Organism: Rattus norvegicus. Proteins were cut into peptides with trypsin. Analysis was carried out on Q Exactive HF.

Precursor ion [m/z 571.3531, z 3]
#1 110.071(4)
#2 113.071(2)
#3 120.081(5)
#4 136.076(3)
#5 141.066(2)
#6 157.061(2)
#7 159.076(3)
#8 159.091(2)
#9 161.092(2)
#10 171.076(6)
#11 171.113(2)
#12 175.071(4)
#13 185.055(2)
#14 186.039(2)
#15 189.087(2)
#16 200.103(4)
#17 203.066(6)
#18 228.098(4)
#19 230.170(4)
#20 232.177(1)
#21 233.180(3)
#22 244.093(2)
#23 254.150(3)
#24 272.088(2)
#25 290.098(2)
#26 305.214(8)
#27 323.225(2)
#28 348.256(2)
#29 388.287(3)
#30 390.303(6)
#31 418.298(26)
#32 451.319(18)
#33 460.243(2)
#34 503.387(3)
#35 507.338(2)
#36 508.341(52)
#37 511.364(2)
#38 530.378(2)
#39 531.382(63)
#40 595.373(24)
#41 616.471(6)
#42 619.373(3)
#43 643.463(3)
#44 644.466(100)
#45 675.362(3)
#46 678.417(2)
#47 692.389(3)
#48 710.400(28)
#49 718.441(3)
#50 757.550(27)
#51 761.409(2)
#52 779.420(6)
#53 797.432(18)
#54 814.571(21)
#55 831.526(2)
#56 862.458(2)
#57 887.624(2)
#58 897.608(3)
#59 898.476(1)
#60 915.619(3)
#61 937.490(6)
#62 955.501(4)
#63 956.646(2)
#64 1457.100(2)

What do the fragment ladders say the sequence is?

Given a precursor m/z of 571.3531 and a charge of 3+, the neutral mass equals 1711.037 Da.

y series read C-terminus first; origin at water plus a proton (19.018):
y1 451.319: +432.301 = K(+304.21)
y2 508.341: +57.022 = G
y3 595.373: +87.032 = S
y4 710.400: +115.027 = a mass that would fit D
y5 797.432: +87.032 = S
y6 898.476: +101.044 = T
y7 955.501: +57.025 = G
What remains between the final y ion and the whole peptide (MH+)? 756.54 = unidentified residues

b ladder as read from the N-terminus, with a proton (1.007) as the base:
b1 418.298: +417.291 = L/I with the terminal +304.21
b2 531.382: +113.084 = L/I
b3 644.466: +113.084 = L/I
b4 757.550: +113.084 = L/I
b5 814.571: +57.021 = G
b6 915.619: +101.048 = T

The steps fix (+304.21)-LLLLGTS<115.027>SGK(+304.21), where a mass stands for residues that they leave open. L = Leu or Ile.

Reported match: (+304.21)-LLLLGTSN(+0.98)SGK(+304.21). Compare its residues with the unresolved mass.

The gap of 115.027 is N(+0.98), calculated 115.027.
Whole peptide: calculated 1711.038 Da, measured 1711.037.

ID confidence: 0.99
Marked peaks: 451.319 -> y1 +K(+304.21), 508.341 -> y2 +G, 595.373 -> y3 +S, 710.400 -> y4 +N(+0.98), 797.432 -> y5 +S, 898.476 -> y6 +T, 955.501 -> y7 +G, 418.298 -> b1 +(+304.21)-L, 531.382 -> b2 +L, 644.466 -> b3 +L, 757.550 -> b4 +L, 814.571 -> b5 +G, 915.619 -> b6 +T, 692.389 -> y4-H2O, 779.420 -> y5-H2O, 937.490 -> y7-H2O, 897.608 -> b6-H2O, 390.303 -> a1, 503.387 -> a2, 616.471 -> a3, 887.624 -> a6, 141.066 -> internal-GT-H2O, 159.076 -> internal-GT, 161.092 -> internal-TS-CO, 171.076 -> internal-TS-H2O, 171.113 -> internal-LG, 175.071 -> internal-SN(+0.98)-CO, 185.055 -> internal-SN(+0.98)-H2O, 189.087 -> internal-TS, 203.066 -> internal-SN(+0.98), 272.088 -> internal-SN(+0.98)S-H2O, 290.098 -> internal-SN(+0.98)S, 305.214 -> whole tag